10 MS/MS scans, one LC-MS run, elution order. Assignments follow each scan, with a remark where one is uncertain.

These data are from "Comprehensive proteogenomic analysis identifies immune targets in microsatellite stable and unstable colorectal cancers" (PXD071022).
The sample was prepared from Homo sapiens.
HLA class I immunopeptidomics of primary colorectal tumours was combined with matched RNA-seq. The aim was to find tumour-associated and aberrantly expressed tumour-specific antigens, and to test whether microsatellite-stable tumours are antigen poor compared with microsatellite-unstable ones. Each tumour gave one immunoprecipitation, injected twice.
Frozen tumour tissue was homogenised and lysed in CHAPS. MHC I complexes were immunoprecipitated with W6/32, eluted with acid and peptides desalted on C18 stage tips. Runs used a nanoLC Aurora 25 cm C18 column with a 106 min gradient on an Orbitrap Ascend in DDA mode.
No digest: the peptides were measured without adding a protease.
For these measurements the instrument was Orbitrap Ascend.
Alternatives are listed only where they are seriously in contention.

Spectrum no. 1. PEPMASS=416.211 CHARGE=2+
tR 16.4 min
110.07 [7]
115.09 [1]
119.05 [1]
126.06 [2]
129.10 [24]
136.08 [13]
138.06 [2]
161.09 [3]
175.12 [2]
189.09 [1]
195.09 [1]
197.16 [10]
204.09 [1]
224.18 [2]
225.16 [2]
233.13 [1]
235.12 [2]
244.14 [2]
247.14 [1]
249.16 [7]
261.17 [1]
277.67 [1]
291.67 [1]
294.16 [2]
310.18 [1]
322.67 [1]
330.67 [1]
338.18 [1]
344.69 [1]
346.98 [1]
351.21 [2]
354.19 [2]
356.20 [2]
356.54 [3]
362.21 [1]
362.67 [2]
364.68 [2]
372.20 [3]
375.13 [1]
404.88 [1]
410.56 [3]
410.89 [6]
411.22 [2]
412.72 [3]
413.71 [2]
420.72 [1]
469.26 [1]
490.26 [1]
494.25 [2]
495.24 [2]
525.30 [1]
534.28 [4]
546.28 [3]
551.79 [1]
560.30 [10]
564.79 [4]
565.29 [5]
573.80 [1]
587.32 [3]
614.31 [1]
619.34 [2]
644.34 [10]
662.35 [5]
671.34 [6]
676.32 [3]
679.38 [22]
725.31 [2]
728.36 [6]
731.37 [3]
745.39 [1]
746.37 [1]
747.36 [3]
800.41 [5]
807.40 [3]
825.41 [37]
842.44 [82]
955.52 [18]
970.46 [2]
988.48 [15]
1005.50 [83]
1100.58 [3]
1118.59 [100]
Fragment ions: no ion series assigned
Best match: not identified

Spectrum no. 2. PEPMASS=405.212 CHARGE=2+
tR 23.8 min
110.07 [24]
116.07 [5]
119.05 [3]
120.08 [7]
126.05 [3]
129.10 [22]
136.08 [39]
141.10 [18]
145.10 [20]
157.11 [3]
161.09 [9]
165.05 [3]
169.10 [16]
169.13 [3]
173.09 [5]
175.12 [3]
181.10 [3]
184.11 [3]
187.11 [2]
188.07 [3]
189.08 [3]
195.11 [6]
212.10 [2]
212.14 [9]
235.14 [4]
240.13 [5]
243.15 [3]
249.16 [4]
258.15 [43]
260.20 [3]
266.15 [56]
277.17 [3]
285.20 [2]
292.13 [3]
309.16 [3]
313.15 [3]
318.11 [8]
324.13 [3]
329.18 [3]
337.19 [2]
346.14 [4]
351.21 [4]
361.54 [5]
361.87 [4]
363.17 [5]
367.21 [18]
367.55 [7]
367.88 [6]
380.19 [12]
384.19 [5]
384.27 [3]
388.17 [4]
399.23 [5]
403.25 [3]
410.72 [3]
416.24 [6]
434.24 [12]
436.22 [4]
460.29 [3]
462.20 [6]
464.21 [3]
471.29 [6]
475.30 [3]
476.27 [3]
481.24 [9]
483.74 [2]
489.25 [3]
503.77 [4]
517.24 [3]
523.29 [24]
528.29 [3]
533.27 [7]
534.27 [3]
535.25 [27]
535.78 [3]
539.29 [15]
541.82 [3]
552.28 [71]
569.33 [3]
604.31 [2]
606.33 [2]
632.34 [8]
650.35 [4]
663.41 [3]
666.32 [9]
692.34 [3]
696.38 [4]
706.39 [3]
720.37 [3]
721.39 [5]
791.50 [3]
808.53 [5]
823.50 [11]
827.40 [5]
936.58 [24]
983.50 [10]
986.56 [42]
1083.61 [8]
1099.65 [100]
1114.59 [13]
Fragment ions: 161.09 = y2, 258.15 = y3, 329.18 = y4, 523.29 = y6, 173.09 = b2, 384.19 = b4, 481.24 = b5, 552.28 = b6, 720.37 = b8, 240.13 = y3-H2O, 464.21 = b5-NH3, 534.27 = b6-H2O, 535.25 = b6-NH3, 145.10 = a2, 266.15 = PPA internal, 309.16 = NPP internal, 337.19 = PAPA internal, 380.19 = ANPP internal, 434.24 = PPAPA internal
Best match: TANPPAPAA (high, 98%)
Bonds covered: 7 of 8 | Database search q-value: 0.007 | Protein's organism: Homo sapiens

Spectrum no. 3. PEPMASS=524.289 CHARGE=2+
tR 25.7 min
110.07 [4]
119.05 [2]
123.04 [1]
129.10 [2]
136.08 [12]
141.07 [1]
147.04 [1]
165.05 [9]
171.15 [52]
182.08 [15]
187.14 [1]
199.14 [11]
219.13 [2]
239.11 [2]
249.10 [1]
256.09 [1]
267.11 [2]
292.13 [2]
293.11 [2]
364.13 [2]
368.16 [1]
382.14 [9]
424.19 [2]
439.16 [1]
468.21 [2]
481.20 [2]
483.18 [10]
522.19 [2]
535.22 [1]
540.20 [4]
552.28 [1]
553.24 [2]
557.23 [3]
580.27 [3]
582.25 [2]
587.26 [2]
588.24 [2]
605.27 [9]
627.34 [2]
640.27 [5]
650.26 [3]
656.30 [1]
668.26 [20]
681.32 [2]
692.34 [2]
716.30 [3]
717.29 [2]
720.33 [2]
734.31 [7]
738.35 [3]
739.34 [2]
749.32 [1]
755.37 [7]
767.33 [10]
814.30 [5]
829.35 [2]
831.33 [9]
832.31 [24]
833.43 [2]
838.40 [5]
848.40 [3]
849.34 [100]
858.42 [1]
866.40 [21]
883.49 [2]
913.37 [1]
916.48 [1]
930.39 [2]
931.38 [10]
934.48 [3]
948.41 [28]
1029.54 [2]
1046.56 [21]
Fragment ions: 219.13 = y2, 833.43 = y7, 934.48 = y8, 916.48 = b8, 187.14 = a2
Best match: ITKQTQESI (low, 40%) or another sequence or form (low, 60%)
Further peaks fit a co-eluting peptide: VVDEHTGQY, 2+, precursor 524.24. Ions: 182.08 = y1, 199.14 = b2, 468.21 = y4, 580.27 = b5, 605.27 = y5, 681.32 = b6, 734.31 = y6, 849.34 = y7, 866.40 = b8, 948.41 = y8

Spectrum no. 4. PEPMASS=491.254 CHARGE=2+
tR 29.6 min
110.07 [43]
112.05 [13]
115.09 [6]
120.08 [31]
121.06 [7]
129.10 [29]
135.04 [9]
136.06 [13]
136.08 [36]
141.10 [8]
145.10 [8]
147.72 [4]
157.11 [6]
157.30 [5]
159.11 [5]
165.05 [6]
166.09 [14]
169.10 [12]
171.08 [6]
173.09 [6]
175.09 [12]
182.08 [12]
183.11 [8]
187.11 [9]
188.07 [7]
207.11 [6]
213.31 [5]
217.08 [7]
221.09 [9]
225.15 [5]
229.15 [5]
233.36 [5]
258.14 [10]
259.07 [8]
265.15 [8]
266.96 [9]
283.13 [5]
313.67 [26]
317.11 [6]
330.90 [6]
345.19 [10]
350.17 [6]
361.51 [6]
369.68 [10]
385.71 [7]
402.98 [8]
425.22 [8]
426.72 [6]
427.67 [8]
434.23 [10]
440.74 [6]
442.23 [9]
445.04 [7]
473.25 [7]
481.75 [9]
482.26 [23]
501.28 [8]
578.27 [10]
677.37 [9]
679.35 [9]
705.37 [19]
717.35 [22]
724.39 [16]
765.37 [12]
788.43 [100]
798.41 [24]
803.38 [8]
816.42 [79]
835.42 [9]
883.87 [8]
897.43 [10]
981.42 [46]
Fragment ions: no ion series assigned
Best match: no confident match

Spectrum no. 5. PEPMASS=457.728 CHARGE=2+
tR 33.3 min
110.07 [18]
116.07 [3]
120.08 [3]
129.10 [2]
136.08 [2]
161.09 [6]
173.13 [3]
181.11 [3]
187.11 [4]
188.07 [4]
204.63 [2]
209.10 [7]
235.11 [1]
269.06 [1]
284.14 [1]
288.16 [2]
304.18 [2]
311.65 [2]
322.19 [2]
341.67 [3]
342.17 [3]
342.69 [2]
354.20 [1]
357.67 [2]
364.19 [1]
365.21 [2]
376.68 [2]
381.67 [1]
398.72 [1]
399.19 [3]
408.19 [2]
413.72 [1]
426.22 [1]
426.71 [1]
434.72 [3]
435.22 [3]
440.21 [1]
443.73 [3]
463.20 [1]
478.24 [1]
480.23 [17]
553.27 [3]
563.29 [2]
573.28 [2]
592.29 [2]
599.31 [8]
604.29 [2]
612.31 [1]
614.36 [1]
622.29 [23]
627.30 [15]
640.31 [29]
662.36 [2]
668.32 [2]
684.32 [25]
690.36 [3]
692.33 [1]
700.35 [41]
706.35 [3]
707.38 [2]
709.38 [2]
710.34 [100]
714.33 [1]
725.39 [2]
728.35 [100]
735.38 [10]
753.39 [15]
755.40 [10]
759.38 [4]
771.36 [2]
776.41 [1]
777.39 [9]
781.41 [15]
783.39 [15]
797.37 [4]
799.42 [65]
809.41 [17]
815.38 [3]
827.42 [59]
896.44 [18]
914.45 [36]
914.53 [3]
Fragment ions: no ion series assigned
Best match: not identified
Part of the spectrum fits: HALSSGSIAA, 2+, precursor 457.24. Ions: 161.09 = y2, 209.10 = b2, 322.19 = b3, 553.27 = b6, 592.29 = y7, 640.31 = b7, 753.39 = b8, 776.41 = y9

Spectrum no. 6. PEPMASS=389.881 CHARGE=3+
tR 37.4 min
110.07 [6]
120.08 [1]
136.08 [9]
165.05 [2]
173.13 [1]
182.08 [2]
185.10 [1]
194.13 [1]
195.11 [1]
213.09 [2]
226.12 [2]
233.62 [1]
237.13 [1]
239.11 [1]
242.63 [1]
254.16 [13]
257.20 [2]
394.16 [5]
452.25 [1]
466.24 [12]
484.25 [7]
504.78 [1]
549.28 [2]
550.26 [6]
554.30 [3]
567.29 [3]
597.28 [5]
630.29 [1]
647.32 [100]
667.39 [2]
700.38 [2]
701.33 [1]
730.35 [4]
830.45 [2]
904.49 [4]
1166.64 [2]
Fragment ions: 554.30 = y4, 667.39 = y5, 830.45 = y6, 239.11 = b2, 110.07 = H immonium, 136.08 = Y immonium
Best match: HTVYLERHI (fairly high, 85%) or another sequence or form (very low, 15%)
Bonds covered: 4 of 8 | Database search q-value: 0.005 | Protein's organism: Homo sapiens

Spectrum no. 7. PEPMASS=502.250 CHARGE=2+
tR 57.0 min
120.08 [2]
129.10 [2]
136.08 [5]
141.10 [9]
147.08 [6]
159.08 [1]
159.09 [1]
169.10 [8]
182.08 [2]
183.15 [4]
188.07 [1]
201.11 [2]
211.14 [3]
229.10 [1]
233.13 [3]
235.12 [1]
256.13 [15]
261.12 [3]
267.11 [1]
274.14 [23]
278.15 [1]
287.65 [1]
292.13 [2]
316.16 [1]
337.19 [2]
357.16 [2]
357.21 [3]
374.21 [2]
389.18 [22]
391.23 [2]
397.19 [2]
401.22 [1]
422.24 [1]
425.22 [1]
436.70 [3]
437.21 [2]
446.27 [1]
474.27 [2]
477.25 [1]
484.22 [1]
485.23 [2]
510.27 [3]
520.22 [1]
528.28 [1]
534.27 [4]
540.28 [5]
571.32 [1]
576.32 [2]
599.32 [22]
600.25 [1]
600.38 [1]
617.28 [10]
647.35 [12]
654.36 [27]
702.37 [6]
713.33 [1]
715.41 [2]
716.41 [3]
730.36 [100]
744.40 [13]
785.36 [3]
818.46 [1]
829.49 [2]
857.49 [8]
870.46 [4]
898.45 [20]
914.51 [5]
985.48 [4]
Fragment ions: 274.14 = y3, 211.14 = b2, 374.21 = b3, 599.32 = b5, 730.36 = b6, 898.45 = b8, 159.08 = y2-H2O, 256.13 = y3-H2O, 484.22 = y5-H2O, 713.33 = b6-NH3, 183.15 = a2, 571.32 = a5, 702.37 = a6, 870.46 = a8, 141.10 = PA-CO internal, 169.10 = PA internal, 201.11 = PM-CO internal, 229.10 = PM internal, 233.13 = PY-CO internal, 261.12 = PY internal, 292.13 = YQ internal, 357.16 = QPM internal, 389.18 = PYQ internal, 397.19 = PMPA internal, 520.22 = YQPM internal, 617.28 = PYQPM internal, 136.08 = Y immonium
Best match: IPYQPMPAS (fairly high, 85%) or another sequence or form (very low, 15%)
Bonds covered: 5 of 8 | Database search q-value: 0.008 | Protein's organism: Homo sapiens

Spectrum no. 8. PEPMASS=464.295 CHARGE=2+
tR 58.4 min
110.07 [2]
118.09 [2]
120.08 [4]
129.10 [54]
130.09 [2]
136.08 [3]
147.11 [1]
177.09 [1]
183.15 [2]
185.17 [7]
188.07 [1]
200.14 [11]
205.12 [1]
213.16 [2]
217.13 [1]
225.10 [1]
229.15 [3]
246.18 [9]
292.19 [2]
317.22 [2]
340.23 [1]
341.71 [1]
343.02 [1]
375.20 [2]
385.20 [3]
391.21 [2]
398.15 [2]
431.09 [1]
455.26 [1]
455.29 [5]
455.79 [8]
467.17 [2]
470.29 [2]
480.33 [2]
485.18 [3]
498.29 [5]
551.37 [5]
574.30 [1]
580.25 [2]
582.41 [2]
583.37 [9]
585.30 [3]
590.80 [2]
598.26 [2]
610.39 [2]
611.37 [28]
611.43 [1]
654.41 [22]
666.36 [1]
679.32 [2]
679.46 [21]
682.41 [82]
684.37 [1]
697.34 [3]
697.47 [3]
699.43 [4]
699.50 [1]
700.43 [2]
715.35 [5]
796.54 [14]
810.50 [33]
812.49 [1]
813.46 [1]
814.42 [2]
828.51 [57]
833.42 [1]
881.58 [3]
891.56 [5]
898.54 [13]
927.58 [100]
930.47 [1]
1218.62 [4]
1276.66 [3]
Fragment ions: 118.09 = y1, 246.18 = y2, 317.22 = y3, 796.54 = y7, 385.20 = b3, 498.29 = b4, 611.37 = b5, 682.41 = b6, 341.71 = b6(2+), 810.50 = b7, 229.15 = y2-NH3, 470.29 = a4, 583.37 = a5, 654.41 = a6, 455.29 = precursor-H2O(2+), 455.79 = precursor-NH3(2+), 927.58 = precursor, 480.33 = PRLI internal, 551.37 = PRLIA internal, 679.46 = PRLIAK internal
Best match: MPRLIAKV (high, 98%)
Bonds covered: 6 of 7 | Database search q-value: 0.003 | Protein's organism: Homo sapiens

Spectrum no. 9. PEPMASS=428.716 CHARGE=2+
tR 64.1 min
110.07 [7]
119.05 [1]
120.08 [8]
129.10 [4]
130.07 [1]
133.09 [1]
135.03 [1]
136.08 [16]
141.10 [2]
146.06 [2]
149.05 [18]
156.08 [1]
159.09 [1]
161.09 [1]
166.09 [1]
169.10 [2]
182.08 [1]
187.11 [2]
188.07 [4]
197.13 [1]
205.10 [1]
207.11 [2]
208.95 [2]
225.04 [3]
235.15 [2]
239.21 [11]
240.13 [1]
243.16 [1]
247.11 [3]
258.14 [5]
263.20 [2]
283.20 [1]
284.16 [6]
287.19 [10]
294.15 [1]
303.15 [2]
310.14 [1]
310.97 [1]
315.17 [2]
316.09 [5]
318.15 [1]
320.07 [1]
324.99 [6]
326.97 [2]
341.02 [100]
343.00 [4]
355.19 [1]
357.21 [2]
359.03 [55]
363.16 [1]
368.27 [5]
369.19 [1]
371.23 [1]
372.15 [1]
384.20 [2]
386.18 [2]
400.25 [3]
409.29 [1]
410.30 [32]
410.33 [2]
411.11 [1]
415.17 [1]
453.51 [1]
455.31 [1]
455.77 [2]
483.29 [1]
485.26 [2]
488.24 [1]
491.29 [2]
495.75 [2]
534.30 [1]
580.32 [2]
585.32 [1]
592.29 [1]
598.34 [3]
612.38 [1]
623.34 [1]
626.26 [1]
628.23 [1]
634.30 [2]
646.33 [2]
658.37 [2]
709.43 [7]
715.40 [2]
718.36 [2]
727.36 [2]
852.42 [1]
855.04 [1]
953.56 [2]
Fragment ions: 284.16 = y3, 187.11 = b2, 258.14 = b3, 355.19 = b4, 169.10 = b2-H2O, 240.13 = b3-H2O
Best match: VSAPM(+15.99)APPA (very low, 25%) or another sequence or form (medium, 75%)

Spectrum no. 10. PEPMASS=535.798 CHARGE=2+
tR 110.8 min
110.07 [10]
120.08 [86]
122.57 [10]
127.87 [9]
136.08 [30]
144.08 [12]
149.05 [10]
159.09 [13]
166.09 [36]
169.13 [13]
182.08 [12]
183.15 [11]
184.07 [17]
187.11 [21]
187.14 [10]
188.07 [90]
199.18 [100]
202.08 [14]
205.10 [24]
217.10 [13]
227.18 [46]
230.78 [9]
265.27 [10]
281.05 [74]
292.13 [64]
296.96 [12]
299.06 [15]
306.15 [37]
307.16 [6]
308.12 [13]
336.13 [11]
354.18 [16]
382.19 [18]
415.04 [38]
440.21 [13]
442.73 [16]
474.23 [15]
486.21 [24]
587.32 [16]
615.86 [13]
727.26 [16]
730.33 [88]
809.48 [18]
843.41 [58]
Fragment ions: no ion series assigned
Best match: unassigned